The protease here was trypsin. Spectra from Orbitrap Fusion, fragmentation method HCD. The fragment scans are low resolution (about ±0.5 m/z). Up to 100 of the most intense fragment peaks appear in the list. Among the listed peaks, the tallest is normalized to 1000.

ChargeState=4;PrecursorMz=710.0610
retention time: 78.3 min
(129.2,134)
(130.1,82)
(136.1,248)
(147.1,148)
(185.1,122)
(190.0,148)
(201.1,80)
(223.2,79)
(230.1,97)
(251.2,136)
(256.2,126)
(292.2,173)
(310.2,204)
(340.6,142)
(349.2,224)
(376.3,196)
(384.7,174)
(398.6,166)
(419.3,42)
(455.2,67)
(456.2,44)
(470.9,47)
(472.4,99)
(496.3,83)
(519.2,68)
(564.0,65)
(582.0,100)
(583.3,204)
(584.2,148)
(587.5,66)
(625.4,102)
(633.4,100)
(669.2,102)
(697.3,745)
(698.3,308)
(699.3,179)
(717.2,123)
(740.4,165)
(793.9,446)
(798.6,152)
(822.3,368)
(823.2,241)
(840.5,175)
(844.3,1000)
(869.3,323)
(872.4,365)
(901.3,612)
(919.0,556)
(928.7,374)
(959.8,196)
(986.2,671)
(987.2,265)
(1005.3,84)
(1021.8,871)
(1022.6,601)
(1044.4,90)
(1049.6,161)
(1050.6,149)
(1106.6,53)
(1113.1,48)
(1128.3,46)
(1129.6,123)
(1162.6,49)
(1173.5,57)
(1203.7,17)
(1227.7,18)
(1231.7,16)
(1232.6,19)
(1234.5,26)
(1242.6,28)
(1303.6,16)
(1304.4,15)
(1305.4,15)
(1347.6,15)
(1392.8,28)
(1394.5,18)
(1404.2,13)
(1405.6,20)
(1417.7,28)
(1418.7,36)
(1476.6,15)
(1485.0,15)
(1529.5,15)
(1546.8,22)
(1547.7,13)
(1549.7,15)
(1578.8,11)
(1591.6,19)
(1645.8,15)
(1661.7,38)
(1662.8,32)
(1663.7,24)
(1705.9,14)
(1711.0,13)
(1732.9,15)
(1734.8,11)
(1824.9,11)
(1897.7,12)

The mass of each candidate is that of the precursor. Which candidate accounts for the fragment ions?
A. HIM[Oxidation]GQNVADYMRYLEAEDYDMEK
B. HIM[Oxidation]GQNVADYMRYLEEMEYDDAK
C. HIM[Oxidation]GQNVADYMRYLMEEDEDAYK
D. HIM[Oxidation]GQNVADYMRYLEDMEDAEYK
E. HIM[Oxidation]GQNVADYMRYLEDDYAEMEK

C, i.e. HIM[Oxidation]GQNVADYMRYLMEEDEDAYK. Matching the b and y ions to the spectrum gives 18 for A, 20 for B, 24 for C, 21 for D and 18 for E.

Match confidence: secure
Fragment assignments:
- y1, 147.1
- y2, 310.2
- y4, 496.3
- y5, 625.4
- y6, 740.4
- y7, 869.3
- y9, 1129.6
- y10, 1242.6
- y11, 1405.6
- y14^2, 928.7
- y15^2, 986.2
- y16^2, 1021.8
- b2, 251.2
- b4, 455.2
- b5, 583.3
- b6, 697.3
- b6^2, 349.2
- b7^2, 398.6
- b12^2, 717.2
- b13^2, 798.6
- b17^2, 1049.6
- y1-18, 129.2
- b19-18^2, 1162.6
- a2, 223.2
- b5^2 or y2-18, 292.2
- imm Y, 136.1
- b6+i, 698.3